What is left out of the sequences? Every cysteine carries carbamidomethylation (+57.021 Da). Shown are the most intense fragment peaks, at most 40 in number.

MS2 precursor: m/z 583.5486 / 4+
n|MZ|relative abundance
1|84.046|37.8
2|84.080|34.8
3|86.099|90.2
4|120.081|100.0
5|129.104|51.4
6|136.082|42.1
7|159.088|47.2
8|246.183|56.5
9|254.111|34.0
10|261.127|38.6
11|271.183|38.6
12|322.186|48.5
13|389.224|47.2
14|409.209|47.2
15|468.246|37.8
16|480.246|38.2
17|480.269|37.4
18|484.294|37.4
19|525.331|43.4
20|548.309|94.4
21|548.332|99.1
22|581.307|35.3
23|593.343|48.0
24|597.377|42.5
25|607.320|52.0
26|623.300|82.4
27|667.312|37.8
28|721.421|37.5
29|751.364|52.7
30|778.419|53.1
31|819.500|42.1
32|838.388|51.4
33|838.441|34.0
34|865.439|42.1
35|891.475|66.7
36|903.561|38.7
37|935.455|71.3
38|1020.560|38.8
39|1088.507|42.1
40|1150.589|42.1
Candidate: HTLQLQGLDSGFVPSVQDFDK
P(correct): 90%
Modified residues: none
Formula: C104H159N27O34
Monoisotopic mass: 2330.1543 Da
Precursor mass error: +4.7 ppm
Intensity explained: 35%
Bonds covered: 7 of 20
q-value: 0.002
Source protein: Oxysterol-binding protein-related protein 9 (OSBPL9, Q96SU4)
Organism: Homo sapiens
Neutral mass: 2330.165 Da
Identified fragments:
120.081: imm(F)
86.099: imm(L/I)
935.455: y8
778.419: b7
751.364: y6
129.104: y1-H2O
838.388: y7
593.343: b5
409.209: y3
1150.589: b11
84.046: imm(Q-NH3)
84.080: imm(K-NH3)
254.111: y4-NH3++

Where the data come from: This sample is of Homo sapiens origin. Proteins were digested with trypsin. The mass spectrometer used for acquisition was TripleTOF 5600.